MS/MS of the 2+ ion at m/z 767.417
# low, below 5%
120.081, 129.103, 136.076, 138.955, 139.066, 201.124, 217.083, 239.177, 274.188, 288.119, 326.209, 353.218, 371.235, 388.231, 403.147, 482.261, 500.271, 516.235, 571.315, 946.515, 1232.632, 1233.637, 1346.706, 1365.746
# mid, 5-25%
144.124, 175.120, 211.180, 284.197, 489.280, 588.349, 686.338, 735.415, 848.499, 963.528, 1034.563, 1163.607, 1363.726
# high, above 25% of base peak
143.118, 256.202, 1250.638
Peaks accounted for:
120.08 → imm F
143.12 → a1
175.12 → y1
201.12 → int. LS
217.08 → int. SE
256.20 → a2
274.19 → y2
284.20 → b2
288.12 → int. SEA
353.22 → b3-18
388.23 → y3
403.15 → int. SEAD
489.28 → y4
500.27 → b4
571.32 → b5
588.35 → y5
686.34 → b6
735.42 → y6
848.50 → y7
963.53 → y8
1034.56 → y9
1163.61 → y10
1232.63 → y11-18
1233.64 → y11-18 M+1
1250.64 → y11
1346.71 → y12-17
1363.73 → y12
Candidate: (cam)-LLSEADIFVTNVR - moderate
Measured neutral mass: 1532.819 Da

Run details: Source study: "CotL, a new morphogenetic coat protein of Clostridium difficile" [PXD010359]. The sample was obtained from Clostridioides difficile 630. Sample conditions: strain: 630; material: spores; extract: total spore proteins, urea 8 M. Digestion enzyme: trypsin. MS instrument: Q Exactive HF | fragmentation: HCD.